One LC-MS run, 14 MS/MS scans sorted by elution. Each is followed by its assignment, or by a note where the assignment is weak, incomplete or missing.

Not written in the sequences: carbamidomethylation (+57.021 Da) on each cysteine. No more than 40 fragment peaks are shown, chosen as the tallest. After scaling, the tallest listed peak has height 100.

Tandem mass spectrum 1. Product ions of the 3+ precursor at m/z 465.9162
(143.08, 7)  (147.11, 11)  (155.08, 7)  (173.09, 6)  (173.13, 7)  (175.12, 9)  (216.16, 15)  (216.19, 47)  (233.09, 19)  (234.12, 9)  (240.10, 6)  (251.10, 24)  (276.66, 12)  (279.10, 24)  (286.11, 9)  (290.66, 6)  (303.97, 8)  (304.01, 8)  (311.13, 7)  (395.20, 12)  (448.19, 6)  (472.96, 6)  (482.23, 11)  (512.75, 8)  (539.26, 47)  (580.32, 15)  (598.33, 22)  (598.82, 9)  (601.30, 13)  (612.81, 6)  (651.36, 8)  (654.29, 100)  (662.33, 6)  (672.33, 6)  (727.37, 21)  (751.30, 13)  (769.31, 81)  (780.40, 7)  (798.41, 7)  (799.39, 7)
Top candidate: EAQRIAESNHIK
Assignment confidence: high
Neutral mass: 1394.727 Da
Order not shown by the fragments: E1-I5, S8-I11
Peak identities: y1 at 147.11 | a2 at 173.09 | b4-H2O 2+ at 234.12 | b5-H2O 2+ at 290.66 | b3-H2O at 311.13 | b5-H2O at 580.32 | b5 at 598.33 | b6-H2O at 651.36 | y6 at 727.37 | b7-H2O at 780.40 | b7 at 798.41

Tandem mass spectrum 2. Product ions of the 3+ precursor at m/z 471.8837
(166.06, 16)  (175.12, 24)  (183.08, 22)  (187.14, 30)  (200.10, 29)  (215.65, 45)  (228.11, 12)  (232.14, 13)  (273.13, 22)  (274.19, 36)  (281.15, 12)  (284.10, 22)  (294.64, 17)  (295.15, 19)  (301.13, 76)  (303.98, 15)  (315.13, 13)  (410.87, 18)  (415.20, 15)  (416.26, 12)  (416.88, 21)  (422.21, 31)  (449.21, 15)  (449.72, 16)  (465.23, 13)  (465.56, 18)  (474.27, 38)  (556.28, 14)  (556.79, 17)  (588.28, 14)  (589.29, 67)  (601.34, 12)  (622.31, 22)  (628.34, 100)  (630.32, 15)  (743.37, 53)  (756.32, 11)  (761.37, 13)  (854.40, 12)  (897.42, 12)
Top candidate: HNISHMSM(+15.99)DVAR
Assignment confidence: low
Alternative assignments: HNISHM(+15.99)SMDVAR - very low
The doubt is over which residue is modified.
Neutral mass: 1412.629 Da
Peak identities (first sequence): y1 at 175.12 | b5 2+ at 295.15 | b5 at 589.29 | y6-CH4SO at 630.32 | y7-CH4SO at 761.37

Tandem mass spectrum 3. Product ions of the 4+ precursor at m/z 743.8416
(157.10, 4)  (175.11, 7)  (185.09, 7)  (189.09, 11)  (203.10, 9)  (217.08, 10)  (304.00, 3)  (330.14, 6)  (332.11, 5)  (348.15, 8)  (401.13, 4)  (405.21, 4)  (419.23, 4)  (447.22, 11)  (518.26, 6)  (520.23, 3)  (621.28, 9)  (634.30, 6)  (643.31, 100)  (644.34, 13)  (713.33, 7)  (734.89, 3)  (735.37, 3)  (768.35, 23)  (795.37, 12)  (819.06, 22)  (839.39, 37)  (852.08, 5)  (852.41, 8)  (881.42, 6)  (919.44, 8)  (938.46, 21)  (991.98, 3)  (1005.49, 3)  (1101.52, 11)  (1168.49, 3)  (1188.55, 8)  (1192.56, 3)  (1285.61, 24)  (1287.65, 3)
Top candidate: SEDSVAGSGAEHAASEAEPGKEESWVSIR
Assignment confidence: high
Neutral mass: 2971.337 Da
Order not shown by the fragments: S1-E2, G7-E11, H12-A14, S15-E18, P19-K21, E22-R29
Peak identities: a2 at 189.09 | b2 at 217.08 | b3 at 332.11 | b4-H2O at 401.13 | y11 2+ at 644.34 | y13-H2O 2+ at 735.37 | y23 3+ at 795.37 | y24 3+ at 819.06 | y25 3+ at 852.08 | y15 2+ at 852.41 | y27 3+ at 919.44 | y18 2+ at 991.98 | y8 at 1005.49 | y23 2+ at 1192.56 | y11 at 1287.65

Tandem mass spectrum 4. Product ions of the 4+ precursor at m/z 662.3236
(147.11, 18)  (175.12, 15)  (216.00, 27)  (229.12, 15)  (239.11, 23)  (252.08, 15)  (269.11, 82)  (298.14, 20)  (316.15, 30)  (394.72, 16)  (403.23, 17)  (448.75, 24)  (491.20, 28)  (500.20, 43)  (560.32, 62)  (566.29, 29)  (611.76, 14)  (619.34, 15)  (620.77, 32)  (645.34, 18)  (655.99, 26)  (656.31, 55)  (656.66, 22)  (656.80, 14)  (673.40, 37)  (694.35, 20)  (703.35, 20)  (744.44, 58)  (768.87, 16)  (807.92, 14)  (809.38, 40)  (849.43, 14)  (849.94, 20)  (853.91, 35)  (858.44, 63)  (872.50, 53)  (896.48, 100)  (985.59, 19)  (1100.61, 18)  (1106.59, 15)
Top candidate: LLRFQSSHHPSDMTSLDQYVER
Assignment confidence: high
Neutral mass: 2645.265 Da
Order not shown by the fragments: L1-H9, P10-D12, T14-L16, V20-E21
Peak identities: y1 at 175.12 | y3 at 403.23 | y4 at 566.29 | y5 at 694.35 | b12 2+ at 703.35 | b13 2+ at 768.87 | y6 at 809.38 | b15-H2O 2+ at 853.91 | b9 at 1106.59

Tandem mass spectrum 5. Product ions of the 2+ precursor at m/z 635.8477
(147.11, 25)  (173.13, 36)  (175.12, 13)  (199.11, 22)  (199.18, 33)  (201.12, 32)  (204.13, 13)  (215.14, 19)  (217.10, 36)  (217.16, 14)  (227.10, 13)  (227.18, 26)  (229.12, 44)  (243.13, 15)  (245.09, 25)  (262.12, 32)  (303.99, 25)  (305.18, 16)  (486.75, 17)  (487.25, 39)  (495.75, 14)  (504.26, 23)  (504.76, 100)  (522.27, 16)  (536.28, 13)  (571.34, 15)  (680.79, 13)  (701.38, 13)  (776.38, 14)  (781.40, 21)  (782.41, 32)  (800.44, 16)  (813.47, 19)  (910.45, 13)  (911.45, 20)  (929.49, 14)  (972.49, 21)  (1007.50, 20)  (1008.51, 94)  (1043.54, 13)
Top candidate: VELEVTLPGEGK
Assignment confidence: very high
Neutral mass: 1269.681 Da
Order not shown by the fragments: V1-E2, T6-L7, P8-E10
Peak identities: y1 at 147.11 | a2 at 201.12 | y2 at 204.13 | b2 at 229.12 | y5 at 487.25 | y7 at 701.38 | y8 at 800.44 | y9 at 929.49

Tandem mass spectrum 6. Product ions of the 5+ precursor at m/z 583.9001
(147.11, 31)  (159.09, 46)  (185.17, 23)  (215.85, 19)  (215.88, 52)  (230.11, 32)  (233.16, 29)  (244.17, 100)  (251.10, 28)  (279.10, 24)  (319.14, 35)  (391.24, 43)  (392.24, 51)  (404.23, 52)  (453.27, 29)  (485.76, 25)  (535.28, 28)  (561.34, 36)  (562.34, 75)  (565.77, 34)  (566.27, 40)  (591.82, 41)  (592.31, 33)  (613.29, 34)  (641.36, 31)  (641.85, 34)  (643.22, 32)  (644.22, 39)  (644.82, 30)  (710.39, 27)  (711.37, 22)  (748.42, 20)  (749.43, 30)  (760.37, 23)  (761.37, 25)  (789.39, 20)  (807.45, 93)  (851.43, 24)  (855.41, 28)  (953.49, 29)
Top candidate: TQPLQHHNLLVCSVNGFYPGHIEVR
Assignment confidence: high
Neutral mass: 2914.464 Da
Order not shown by the fragments: T1-Q2, P3-L9, C12-V14, N15-F17, G20-R25
Peak identities: b2 at 230.11 | int. NGF at 319.14 | y7 2+ at 404.23 | y8 2+ at 485.76 | b9 2+ at 535.28 | b10 2+ at 591.82 | b11 2+ at 641.36 | y11 2+ at 644.82 | y6 at 710.39 | y7 at 807.45 | y8-NH3 at 953.49

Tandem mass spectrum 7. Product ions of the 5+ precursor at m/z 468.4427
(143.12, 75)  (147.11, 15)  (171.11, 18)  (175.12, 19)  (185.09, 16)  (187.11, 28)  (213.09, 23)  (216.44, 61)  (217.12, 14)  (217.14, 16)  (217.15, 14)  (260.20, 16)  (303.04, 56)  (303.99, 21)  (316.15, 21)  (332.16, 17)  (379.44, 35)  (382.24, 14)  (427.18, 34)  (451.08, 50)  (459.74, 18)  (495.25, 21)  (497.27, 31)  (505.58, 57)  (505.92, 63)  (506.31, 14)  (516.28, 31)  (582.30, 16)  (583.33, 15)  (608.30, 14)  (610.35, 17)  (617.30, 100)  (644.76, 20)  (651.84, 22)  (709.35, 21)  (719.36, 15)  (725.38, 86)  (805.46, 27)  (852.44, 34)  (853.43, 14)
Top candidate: GPKVDIDVPDVDVHGPDWHLK
Assignment confidence: very high
Neutral mass: 2337.177 Da
Order not shown by the fragments: G1-V4, V11-V13, G15-D17, W18-H19
Peak identities: y1 at 147.11 | y2 at 260.20 | b4 at 382.24 | int. DVPD at 427.18 | y8 2+ at 495.25 | b5 at 497.27 | y13 3+ at 505.58 | y13 3+ 13C at 505.92 | y4 at 583.33 | b6 at 610.35 | b12-NH3 2+ at 617.30 | y11 2+ at 651.84 | y12 2+ at 709.35 | b7 at 725.38 | y7 at 852.44

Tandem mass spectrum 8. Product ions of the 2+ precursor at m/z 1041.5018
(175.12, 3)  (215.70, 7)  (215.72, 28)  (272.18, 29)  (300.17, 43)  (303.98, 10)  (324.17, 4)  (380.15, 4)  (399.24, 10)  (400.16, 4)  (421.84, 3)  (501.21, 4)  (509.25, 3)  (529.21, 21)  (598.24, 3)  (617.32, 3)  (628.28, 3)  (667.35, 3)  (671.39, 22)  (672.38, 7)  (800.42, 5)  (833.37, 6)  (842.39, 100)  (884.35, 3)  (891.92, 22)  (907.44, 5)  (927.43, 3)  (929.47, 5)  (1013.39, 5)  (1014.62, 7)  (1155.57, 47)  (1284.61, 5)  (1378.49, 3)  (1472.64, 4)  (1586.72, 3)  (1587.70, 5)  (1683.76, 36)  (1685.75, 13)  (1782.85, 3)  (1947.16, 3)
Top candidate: WIVPGGGMEPEEEPGTAAVR
Assignment confidence: very high
Neutral mass: 2080.989 Da
Order not shown by the fragments: W1-I2, P10-E11, P14-V19
Peak identities: y1 at 175.12 | a2 at 272.18 | b2 at 300.17 | b3 at 399.24 | int. PGGGM at 400.16 | int. PGGGME at 529.21 | b7 at 667.35 | y7 at 671.39 | y8 at 800.42 | y17-H2O 2+ at 833.37 | y17 2+ at 842.39 | y18 2+ at 891.92 | b9 at 927.43 | y9 at 929.47 | y11 at 1155.57 | y12 at 1284.61 | y14 at 1472.64 | y16 at 1586.72 | y17 at 1683.76 | y18 at 1782.85

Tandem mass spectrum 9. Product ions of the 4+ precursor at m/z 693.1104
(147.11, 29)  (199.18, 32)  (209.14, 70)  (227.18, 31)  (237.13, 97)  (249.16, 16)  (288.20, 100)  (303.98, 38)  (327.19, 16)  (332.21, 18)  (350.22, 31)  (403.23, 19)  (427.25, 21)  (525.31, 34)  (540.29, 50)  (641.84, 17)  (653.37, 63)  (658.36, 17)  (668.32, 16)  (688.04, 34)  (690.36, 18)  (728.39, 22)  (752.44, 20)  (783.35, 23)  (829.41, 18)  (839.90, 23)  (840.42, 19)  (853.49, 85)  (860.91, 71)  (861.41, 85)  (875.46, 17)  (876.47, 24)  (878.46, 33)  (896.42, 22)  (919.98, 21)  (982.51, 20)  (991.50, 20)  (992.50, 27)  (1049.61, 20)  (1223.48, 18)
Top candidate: HVIIIM(+15.99)TDGLHNMGGDPVTVIHDIR
Assignment confidence: low
Alternative assignments: HVIIIMTDGLHNM(+15.99)GGDPVTVIHDIR - very low
The doubt is over which residue is modified.
Neutral mass: 2768.412 Da
Peak identities (first sequence): int. II-CO at 199.18 | a2 at 209.14 | int. II at 227.18 | b2 at 237.13 | y2 at 288.20 | y5 2+ at 327.19 | b3-H2O at 332.21 | b3 at 350.22 | y3 at 403.23 | y7 2+ at 427.25 | y9 2+ at 525.31 | y4 at 540.29 | y5 at 653.37 | y6 at 752.44 | y7 at 853.49 | b16 2+ at 860.91 | b16 2+ 13C at 861.41 | y9 at 1049.61

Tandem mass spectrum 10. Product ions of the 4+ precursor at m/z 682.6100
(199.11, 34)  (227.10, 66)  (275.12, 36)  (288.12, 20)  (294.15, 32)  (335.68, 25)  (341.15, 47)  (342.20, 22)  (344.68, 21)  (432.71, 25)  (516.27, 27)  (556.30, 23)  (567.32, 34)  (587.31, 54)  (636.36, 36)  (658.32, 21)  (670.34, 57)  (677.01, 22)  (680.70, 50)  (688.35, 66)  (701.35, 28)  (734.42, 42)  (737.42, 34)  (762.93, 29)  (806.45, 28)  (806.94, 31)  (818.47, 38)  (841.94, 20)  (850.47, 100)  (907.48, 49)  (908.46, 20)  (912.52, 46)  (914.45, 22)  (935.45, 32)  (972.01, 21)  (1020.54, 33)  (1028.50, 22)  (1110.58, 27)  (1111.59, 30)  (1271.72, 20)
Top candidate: HHLGAATPENPEIELLRLELAEM(+15.99)K
Assignment confidence: high
Neutral mass: 2726.411 Da
Order not shown by the fragments: L3-A5, P11-E12, I13-E22, M23-K24
Peak identities: int. TP at 199.11 | int. PE at 227.10 | b2 at 275.12 | y2 at 294.15 | b7-H2O 2+ at 335.68 | int. PEN at 341.15 | b7 2+ at 344.68 | b5 at 516.27 | y14 3+ at 567.32 | b6 at 587.31 | b7-H2O at 670.34 | y17 3+ at 680.70 | b7 at 688.35 | y12 2+ at 737.42 | y14-CH4SO 2+ at 818.47 | y14 2+ at 850.47 | b9 at 914.45 | y16 2+ at 972.01 | y17 2+ at 1020.54 | b10 at 1028.50
Likely interfering peptide: RHPYFYAPELLYYANK [z=3] - y5 at 658.32 | b5 at 701.35 | b7 at 935.45 | y9 at 1110.58

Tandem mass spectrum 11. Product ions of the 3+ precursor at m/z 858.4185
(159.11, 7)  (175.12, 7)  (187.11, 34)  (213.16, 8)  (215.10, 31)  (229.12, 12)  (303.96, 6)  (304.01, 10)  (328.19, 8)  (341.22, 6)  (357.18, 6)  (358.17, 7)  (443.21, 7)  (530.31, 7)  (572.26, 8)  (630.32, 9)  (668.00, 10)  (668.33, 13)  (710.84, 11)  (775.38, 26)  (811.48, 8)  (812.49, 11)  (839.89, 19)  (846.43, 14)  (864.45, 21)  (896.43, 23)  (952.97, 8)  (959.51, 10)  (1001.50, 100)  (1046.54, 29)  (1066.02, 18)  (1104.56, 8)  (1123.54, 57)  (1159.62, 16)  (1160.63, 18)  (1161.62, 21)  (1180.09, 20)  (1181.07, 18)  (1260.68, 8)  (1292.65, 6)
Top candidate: DVIDEPILEEPSRLQESMETSR
Assignment confidence: high
Neutral mass: 2572.234 Da
Order not shown by the fragments: D1-V2, P11-S21
Peak identities: y1 at 175.12 | a2 at 187.11 | int. VI at 213.16 | b2 at 215.10 | int. ID at 229.12 | b3 at 328.19 | b4 at 443.21 | b5 at 572.26 | y12 2+ at 710.84 | y13 2+ at 775.38 | y14 2+ at 839.89 | y15 2+ at 896.43 | y16 2+ at 952.97 | y17 2+ at 1001.50 | y18 2+ at 1066.02 | y19 2+ at 1123.54 | y20 2+ at 1180.09

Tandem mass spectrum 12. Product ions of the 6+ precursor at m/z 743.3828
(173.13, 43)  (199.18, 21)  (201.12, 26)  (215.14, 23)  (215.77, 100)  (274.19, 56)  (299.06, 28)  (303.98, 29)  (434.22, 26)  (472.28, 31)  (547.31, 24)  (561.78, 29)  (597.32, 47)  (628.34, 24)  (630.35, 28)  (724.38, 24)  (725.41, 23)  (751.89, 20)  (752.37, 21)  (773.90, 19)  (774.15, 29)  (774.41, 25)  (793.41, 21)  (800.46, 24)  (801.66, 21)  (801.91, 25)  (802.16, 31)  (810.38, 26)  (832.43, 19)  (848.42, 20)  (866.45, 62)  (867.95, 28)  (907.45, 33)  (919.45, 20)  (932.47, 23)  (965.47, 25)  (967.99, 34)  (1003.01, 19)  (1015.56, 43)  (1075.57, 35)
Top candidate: KLHDEEIQELQAQIQEQHVQIDM(+15.99)DVSKPDLTAALRDVR
Assignment confidence: low
Neutral mass: 4454.253 Da
Peak identities: y2 at 274.19 | b9 2+ at 561.78 | b6 at 752.37 | y7 at 800.46 | b7-NH3 at 848.42

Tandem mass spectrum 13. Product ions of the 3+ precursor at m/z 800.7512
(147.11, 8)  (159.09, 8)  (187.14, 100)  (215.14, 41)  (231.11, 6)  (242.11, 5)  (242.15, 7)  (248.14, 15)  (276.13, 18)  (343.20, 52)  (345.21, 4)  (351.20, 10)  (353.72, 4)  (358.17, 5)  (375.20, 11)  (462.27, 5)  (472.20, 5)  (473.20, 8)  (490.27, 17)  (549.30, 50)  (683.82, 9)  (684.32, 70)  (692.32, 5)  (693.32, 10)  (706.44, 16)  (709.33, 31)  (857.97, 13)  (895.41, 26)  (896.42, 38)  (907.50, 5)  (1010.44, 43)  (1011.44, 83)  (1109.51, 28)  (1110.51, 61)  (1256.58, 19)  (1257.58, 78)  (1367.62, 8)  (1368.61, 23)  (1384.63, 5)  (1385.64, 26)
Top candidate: ITEGDAVIGIASSGLHSNGFSLVR
Assignment confidence: low
Neutral mass: 2399.232 Da
Peak identities: a2 at 187.14 | b2 at 215.14 | y17 2+ at 857.97 | y18 2+ at 907.50
Likely interfering peptide: TIQFVDWCPTGFK [z=2] - y1 at 147.11 | b3 at 343.20 | y3 at 351.20 | y5 at 549.30 | y6 at 709.33 | y7 at 895.41 | y8 at 1010.44 | y9 at 1109.51 | y10 at 1256.58 | y11 at 1384.63

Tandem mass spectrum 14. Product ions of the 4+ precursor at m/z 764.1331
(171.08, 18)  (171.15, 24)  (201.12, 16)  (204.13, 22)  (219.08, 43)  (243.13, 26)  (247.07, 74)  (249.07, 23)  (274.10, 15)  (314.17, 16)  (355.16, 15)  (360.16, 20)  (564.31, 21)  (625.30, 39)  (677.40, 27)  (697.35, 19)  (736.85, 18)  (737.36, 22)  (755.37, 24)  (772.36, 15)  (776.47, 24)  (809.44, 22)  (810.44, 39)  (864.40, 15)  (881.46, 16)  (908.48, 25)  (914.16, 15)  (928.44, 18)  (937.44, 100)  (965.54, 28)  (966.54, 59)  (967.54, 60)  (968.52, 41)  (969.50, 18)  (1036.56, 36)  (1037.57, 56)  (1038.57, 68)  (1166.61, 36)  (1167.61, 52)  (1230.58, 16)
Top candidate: EAGFPPGVVNIVPGYGPTAGAAISSHMDVDK
Assignment confidence: low
Neutral mass: 3052.503 Da
Peak identities: y19 3+ at 625.30 | b8-H2O at 737.36 | b8 at 755.37 | y19-H2O 2+ at 928.44 | y19 2+ at 937.44 | y12 at 1230.58

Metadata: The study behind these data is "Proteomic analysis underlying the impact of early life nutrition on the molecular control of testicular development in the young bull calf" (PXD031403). In terms of species, the sample is from Bos taurus. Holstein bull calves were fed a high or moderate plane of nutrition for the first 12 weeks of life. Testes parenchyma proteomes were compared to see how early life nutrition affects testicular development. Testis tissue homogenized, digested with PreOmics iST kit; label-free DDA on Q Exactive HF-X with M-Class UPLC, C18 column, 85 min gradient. The protease used was trypsin. Peptide fragmentation: HCD.